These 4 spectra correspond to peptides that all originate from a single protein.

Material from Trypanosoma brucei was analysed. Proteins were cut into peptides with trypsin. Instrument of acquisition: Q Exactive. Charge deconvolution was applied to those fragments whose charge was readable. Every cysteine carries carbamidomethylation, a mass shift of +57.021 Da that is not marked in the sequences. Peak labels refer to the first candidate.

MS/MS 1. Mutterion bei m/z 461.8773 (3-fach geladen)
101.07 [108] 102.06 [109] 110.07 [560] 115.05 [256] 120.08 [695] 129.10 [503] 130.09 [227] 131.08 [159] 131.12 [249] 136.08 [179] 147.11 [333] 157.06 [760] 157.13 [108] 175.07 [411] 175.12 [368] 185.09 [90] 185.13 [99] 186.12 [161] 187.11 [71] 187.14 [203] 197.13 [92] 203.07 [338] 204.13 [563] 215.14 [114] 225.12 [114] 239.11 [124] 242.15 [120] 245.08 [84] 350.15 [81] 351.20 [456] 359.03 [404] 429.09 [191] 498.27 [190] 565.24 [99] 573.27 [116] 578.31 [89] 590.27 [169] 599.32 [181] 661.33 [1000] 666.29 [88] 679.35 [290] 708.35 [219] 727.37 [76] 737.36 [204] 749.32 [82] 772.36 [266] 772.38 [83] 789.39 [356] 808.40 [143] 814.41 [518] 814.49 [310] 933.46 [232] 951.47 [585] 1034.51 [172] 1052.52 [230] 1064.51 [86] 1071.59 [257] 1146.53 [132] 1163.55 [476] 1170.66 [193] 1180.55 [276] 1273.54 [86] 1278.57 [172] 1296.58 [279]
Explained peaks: 147.11 -> y1, 204.13 -> y2, 351.20 -> y3, 498.27 -> y4, 599.32 -> y5, 727.37 -> y6, 814.41 -> y7, 951.47 -> y8, 1052.52 -> y9, 1296.58 -> y11, 203.07 -> b2, 129.10 -> y1-H2O, 130.09 -> y1-NH3, 186.12 -> y2-H2O, 187.11 -> y2-NH3, 933.46 -> y8-H2O, 1034.51 -> y9-H2O, 1163.55 -> y10-H2O, 1278.57 -> y11-H2O, 175.07 -> a2, 239.11 -> internal TH, 245.08 -> internal DE, 101.07 -> imm Q, 102.06 -> imm E, 110.07 -> imm H, 120.08 -> imm F
Best candidate: SDETHSQTFFGK
ID confidence: 99%

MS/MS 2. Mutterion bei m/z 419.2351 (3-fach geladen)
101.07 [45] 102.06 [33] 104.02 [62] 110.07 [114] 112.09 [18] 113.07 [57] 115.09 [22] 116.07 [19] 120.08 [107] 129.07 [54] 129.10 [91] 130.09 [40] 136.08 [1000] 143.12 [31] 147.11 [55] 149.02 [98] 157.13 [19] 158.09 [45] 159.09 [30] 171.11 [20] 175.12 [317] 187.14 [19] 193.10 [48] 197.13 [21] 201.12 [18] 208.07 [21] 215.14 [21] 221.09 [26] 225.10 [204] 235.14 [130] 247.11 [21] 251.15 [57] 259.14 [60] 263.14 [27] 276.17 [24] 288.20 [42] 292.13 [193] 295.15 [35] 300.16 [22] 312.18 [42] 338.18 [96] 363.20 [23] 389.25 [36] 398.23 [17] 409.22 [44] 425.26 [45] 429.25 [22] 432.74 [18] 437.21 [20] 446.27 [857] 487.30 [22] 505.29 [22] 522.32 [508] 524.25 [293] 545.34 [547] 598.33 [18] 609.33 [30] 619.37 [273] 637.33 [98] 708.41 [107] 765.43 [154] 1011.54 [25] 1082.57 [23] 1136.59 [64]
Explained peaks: 175.12 -> y1, 312.18 -> y2, 425.26 -> y3, 522.32 -> y4, 619.37 -> y5, 225.10 -> b2, 338.18 -> b3, 409.22 -> b4, 524.25 -> b5, 637.33 -> b6, 158.09 -> y1-NH3, 295.15 -> y2-NH3, 505.29 -> y4-NH3, 609.33 -> a6, 300.16 -> internal LAD, 437.21 -> internal HLAD, 110.07 -> imm H, 112.09 -> imm R-NH3
Best candidate: SHLADIPPIHR
ID confidence: 99%

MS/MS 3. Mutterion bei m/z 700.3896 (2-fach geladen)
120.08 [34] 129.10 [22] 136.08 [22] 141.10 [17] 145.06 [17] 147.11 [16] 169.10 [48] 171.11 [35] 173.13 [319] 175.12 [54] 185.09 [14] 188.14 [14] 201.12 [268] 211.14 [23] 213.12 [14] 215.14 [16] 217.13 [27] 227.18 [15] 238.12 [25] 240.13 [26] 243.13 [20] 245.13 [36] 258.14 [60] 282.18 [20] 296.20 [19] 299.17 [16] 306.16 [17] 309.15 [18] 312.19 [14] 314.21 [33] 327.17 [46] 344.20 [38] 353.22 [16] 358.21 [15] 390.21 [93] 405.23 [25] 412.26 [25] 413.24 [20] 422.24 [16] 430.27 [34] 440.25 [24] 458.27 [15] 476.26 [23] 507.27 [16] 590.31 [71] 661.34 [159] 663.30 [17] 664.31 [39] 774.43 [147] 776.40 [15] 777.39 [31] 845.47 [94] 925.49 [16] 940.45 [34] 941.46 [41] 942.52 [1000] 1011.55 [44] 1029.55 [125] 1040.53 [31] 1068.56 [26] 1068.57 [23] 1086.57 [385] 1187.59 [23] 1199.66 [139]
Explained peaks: 175.12 -> y1, 306.16 -> y2, 405.23 -> y3, 476.26 -> y4, 590.31 -> y5, 661.34 -> y6, 774.43 -> y7, 845.47 -> y8, 942.52 -> y9, 1029.55 -> y10, 1086.57 -> y11, 1199.66 -> y12, 201.12 -> b2, 314.21 -> b3, 925.49 -> y9-NH3, 1011.55 -> y10-H2O, 1068.57 -> y11-H2O, 296.20 -> b3-H2O, 353.22 -> b4-H2O, 440.25 -> b5-H2O, 173.13 -> a2, 141.10 -> internal PA-CO, 145.06 -> internal GS, 169.10 -> internal PA, 171.11 -> internal LG, 185.09 -> internal SP, 227.18 -> internal IL, 240.13 -> internal LGS-H2O, 258.14 -> internal LGS, 282.18 -> internal PAL, 299.17 -> internal LAN
Best candidate: SILGSPALANAVMR
ID confidence: 99%

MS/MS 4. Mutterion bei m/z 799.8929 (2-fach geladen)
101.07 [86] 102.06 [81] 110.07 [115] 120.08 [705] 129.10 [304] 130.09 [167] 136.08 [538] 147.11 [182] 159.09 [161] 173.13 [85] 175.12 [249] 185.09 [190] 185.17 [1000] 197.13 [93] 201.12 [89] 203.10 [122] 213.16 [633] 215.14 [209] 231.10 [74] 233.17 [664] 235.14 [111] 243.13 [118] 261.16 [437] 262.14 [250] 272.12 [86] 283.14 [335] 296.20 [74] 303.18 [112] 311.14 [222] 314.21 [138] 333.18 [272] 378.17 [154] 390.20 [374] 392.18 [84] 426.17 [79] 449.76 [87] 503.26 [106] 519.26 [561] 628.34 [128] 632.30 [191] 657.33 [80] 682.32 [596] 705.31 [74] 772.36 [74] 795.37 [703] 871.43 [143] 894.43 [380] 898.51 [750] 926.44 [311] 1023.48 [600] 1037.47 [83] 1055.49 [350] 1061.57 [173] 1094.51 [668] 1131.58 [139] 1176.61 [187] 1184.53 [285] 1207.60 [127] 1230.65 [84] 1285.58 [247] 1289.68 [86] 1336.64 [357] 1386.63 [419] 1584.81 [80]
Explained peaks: 147.11 -> y1, 262.14 -> y2, 333.18 -> y3, 519.26 -> y4, 682.32 -> y5, 926.44 -> y7, 1055.49 -> y8, 1184.53 -> y9, 1285.58 -> y10, 1386.63 -> y11, 213.16 -> b2, 314.21 -> b3, 129.10 -> y1-H2O, 130.09 -> y1-NH3, 296.20 -> b3-H2O, 185.17 -> a2, 102.06 -> imm E, 136.08 -> imm Y, 159.09 -> imm W
Best candidate: VLTTEEMIYWADK
ID confidence: 99%

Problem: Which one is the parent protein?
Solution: U-box domain-containing protein (Tb03.25B21.20, Q57XK6).

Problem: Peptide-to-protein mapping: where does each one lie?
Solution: VLTTEEMIYWADK (16-28), SDETHSQTFFGK (29-40), SILGSPALANAVMR (352-365), SHLADIPPIHR (495-505).

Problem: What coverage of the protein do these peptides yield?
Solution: Of 624 residues, they cover 50 (8%).